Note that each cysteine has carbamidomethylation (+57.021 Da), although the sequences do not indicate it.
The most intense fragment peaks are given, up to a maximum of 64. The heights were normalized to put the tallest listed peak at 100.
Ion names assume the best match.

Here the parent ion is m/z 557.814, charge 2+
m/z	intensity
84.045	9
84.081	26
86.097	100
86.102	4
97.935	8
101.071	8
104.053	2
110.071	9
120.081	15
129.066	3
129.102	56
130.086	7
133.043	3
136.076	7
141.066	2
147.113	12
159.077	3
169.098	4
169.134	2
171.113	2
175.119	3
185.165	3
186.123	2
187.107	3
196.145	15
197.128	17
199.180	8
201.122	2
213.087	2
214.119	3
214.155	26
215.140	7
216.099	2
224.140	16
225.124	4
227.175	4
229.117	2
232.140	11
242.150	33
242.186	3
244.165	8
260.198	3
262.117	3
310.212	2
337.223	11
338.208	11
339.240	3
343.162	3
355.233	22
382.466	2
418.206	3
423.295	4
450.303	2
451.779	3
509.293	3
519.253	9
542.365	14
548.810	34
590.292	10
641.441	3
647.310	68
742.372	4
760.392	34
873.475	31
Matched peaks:
| m/z | ion |
|---|---|
| 175.12 | y(1) +R |
| 232.14 | y(2) +G |
| 418.21 | y(4) +GE |
| 519.25 | y(5) +T |
| 590.29 | y(6) +A |
| 647.31 | y(7) +G |
| 760.39 | y(8) +I |
| 873.48 | y(9) +L |
| 242.15 | b(2) +QL |
| 355.23 | b(3) +L |
| 224.14 | b(2)-H2O |
| 225.12 | b(2)-NH3 |
| 337.22 | b(3)-H2O |
| 338.21 | b(3)-NH3 |
| 450.30 | b(4)-H2O |
| 101.07 | a(1) |
| 214.16 | a(2) |
| 548.81 | parent-H2O++ |
| 129.07 | int. GA |
| 141.07 | int. TG-H2O |
| 159.08 | int. TG |
| 171.11 | int. IG |
| 199.18 | int. LL-CO |
| 227.18 | int. LL |
| 84.05 | imm. E-H2O |
| 86.10 | imm. L/I |
Leading candidate: QLLIGATGEGR (prob. 99%)
Mods: none; Matched intensity: 64%; Bonds covered: 8 of 10; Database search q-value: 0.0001; Protein's organism: Nematostella vectensis

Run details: The biological material was derived from Nematostella vectensis. Proteolysis: trypsin. Spectra were acquired by HCD fragmentation; the instrument was Q Exactive.